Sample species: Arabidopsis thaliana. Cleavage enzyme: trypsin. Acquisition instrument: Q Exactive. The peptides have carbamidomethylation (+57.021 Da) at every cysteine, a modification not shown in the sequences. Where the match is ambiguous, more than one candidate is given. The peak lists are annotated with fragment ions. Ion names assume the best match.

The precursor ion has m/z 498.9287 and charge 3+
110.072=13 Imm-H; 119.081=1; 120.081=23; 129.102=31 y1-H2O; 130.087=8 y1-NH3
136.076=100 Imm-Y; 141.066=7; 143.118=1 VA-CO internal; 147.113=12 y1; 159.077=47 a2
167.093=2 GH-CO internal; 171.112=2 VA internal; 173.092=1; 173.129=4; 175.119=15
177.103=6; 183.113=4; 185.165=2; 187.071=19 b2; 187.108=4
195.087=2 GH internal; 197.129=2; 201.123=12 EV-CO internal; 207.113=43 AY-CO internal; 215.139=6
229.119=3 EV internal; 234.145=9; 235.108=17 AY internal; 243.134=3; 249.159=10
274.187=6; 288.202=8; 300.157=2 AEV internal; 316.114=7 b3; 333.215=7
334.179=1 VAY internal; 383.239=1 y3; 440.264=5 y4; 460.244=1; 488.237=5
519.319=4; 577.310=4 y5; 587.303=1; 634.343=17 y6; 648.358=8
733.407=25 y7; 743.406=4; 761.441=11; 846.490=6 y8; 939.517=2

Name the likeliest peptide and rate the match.
DAEVAYIVGHGHVK
Posterior probability: 0.99

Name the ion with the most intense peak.
For m/z 136.076, the assignment is Imm-Y: the immonium ion of tyrosine.

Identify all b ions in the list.
b2 and b3.